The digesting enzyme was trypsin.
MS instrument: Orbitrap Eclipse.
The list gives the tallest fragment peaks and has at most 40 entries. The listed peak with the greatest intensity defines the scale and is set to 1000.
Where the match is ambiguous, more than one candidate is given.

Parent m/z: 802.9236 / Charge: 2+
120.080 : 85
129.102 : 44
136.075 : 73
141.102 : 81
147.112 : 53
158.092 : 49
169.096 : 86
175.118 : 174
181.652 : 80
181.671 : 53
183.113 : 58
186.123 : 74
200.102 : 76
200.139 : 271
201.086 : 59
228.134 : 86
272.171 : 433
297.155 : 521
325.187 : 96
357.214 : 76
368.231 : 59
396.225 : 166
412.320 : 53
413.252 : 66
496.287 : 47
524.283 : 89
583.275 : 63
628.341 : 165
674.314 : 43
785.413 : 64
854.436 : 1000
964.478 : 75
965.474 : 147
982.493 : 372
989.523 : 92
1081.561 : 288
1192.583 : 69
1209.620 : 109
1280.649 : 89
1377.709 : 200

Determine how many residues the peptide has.
Number of residues: 15.

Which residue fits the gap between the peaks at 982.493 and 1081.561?
Observed difference: 99.068. Matching residue: valine (V). Residue mass: 99.068.

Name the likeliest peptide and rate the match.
{"NLPAQVQPEGAVEPR": "near certain"}

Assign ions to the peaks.
internal PA-CO: 141.102
y1-NH3: 158.092
internal PA: 169.096
y1: 175.118
internal AQ: 200.102
a2: 200.139
b2: 228.134
y2: 272.171
internal PAQ: 297.155
b3: 325.187
a4: 368.231
b4: 396.225
a5: 496.287
b5: 524.283
internal PEGAVE: 583.275
y6: 628.341
y8: 854.436
y9-H2O: 964.478
y9-NH3: 965.474
y9: 982.493
y10: 1081.561
y11-NH3: 1192.583
y11: 1209.620
y12: 1280.649
y13: 1377.709

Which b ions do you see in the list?
b2, b3, b4 and b5.

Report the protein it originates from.
Possible integral membrane protein (Rv1779c, O53930), residues 429 to 443.

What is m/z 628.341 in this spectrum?
mz=628.341; ion=y6; description=the last 6 residues (GAVEPR), charge 1+

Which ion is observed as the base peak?
The ion y8 gives the peak at m/z 854.436; it corresponds to the last 8 residues (PEGAVEPR), charge 1+.